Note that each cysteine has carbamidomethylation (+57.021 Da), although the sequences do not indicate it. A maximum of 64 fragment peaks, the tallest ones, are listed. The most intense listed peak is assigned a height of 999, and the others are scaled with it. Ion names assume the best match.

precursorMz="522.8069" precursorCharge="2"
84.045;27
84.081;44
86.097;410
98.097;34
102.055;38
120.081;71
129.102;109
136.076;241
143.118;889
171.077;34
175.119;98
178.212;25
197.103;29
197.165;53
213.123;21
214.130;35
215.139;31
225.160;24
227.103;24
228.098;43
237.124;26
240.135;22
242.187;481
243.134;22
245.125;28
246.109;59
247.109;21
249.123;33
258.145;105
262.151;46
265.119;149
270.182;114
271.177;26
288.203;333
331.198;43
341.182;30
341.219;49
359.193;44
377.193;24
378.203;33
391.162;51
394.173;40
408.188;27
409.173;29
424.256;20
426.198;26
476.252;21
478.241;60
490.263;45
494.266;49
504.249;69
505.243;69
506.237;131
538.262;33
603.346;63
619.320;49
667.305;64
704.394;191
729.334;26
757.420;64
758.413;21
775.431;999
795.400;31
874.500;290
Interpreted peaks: 175.119 y1, 288.203 y2, 490.263 y4, 603.346 y5, 258.145 b3, 271.177 y2-NH3, 240.135 b3-H2O, 424.256 b5-H2O, 86.097 imm. L/I
Possible identities:
1. GSIIALN[Deamidated]SLR [99%]
Modifications: deamidation on N7
Measured neutral mass: 1043.599 Da

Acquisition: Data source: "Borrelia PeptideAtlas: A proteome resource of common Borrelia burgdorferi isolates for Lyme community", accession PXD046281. Sample source (organism): Borreliella burgdorferi. The sample: run type: fraction series; strain: B31-5A4; extract: total proteome, high pH reversed-phase fractionation; fraction: fraction 3.